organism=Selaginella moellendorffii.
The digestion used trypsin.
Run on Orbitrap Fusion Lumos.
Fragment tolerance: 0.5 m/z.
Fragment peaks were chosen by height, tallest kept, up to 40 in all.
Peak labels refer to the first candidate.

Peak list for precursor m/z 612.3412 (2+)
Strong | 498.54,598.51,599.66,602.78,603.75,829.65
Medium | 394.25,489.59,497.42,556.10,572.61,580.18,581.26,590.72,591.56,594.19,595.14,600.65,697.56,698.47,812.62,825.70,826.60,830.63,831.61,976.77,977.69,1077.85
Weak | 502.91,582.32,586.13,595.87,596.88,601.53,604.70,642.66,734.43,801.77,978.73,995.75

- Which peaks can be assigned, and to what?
  603.75 prec-H2O++
498.54 y9++
598.51 y5
697.56 y6
825.70 y7
556.10 y10++
1077.85 b10
497.42 y4
698.47 y6 iso1
995.75 y9

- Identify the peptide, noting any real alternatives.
  LDGLQVTNHVK
Estimated confidence: firm

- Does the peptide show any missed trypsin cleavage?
  Missed sites: 0.

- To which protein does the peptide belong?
  Late embryogenesis abundant protein LEA-2 subgroup domain-containing protein (SELMODRAFT_439563, D8R5Z5), residues 102 to 112; the same sequence is also encoded elsewhere (other genes: 1).

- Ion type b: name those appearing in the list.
  b10.